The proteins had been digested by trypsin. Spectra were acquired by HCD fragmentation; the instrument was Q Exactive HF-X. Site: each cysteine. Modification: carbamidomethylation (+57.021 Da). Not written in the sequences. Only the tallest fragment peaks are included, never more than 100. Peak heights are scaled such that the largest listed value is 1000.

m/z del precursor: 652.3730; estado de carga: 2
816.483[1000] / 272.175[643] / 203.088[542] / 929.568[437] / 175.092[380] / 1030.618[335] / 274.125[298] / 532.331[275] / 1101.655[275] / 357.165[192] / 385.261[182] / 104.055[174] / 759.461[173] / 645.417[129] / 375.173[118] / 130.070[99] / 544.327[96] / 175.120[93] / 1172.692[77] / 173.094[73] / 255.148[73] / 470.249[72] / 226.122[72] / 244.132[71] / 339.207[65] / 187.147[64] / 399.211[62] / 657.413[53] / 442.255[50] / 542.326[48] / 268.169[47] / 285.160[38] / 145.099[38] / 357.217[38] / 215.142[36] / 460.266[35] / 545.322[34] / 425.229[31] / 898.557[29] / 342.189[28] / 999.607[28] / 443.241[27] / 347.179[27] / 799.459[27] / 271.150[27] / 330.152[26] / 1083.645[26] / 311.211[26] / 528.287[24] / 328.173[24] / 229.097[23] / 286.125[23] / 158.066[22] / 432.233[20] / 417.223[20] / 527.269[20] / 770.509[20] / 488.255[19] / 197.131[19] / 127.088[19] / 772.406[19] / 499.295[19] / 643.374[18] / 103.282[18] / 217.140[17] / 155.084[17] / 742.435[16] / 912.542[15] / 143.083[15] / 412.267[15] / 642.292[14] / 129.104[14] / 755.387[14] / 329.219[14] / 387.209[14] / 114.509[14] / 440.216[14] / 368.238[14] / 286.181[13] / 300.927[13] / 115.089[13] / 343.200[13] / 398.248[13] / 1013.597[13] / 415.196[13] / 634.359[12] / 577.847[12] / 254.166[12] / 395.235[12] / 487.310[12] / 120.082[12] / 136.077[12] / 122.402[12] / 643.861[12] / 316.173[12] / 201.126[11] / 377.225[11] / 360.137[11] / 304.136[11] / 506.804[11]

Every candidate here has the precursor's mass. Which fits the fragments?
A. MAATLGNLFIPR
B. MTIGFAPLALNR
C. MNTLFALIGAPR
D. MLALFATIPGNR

MAATLGNLFIPR, labeled A.

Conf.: very strong
Fragment ions: y_1 (175.12), y_2 (272.18), y_3 (385.26), y_4 (532.33), y_5 (645.42), y_6 (759.46), y_7 (816.48), y_8 (929.57), y_9 (1030.62), y_10 (1101.66), y_11 (1172.69), b_2 (203.09), b_3 (274.13), b_4 (375.17), b_5 (488.26), b_8 (772.41), y_2-18 (254.17), y_2-17 (255.15), y_3-17 (368.24), y_6-17 (742.44), y_7-17 (799.46), y_8-17 (912.54), y_9-17 (1013.60), y_9-18^2 (506.80), y_10-18 (1083.65), y_10-18^2 (542.33), y_11-18^2 (577.85), b_4-18 (357.17), b_5-18 (470.25), b_6-18 (527.27), b_8-17 (755.39), a_2 (175.09), a_4 (347.18), a_5 (460.27), precursor-17^2 (643.86), internal-AA-28 (115.09), internal-AA (143.08), internal-AT-28 (145.10), internal-AT-18 (155.08), internal-AT (173.09), internal-TL-28 (187.15), internal-TL-18 (197.13), internal-TL (215.14), internal-AAT-18 (226.12), internal-AAT (244.13), internal-ATL-18 (268.17), internal-LGN (285.16), internal-ATL (286.18), internal-ATLG (343.20), internal-AATL (357.22), immonium M (104.06), immonium F (120.08)